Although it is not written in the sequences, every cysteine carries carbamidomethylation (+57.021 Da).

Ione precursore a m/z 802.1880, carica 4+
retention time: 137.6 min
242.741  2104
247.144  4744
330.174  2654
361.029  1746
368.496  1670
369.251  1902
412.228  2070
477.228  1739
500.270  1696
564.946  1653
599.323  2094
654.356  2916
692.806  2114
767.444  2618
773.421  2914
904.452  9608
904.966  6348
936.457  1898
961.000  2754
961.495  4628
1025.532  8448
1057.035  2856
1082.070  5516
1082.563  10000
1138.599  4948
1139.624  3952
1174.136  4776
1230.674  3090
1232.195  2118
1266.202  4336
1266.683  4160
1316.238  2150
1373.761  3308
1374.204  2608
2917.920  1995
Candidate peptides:
* VFTLDVALALLELPEREVDDTVLLEHQK, 90%
Modified residues: none
Molecular formula: C145H237N35O46
Calculated monoisotopic mass: 3204.7282 Da
Mass error: -1.7 ppm
Explained intensity: 58%
Bond coverage: 13 of 27
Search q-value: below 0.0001
Observed mass: 3204.723 Da
Peaks accounted for: 247.144 b2, 369.251 int ALAL, 412.228 y3, 654.356 y5, 767.444 y6, 904.452 y15++, 961.000 y16++, 961.495 y16++ 13C, 1025.532 y17++, 1082.070 y18++, 1082.563 y9, 1138.599 y19++, 1174.136 y20++, 1230.674 y21++, 1266.202 y22++

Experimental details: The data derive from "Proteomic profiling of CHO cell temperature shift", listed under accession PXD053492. organism=Cricetulus griseus. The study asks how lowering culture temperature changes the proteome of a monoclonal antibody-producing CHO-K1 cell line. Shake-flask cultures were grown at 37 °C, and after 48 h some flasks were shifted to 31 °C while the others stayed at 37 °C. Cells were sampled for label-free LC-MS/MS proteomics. Conditions of this sample: strain: CHO-K1 (monoclonal antibody producing); material: cells; medium: SFM-II; treatment: 37 °C (no shift). Proteins were proteolysed with trypsin. The fragmentation method was HCD, and the measurements were made on Orbitrap Eclipse.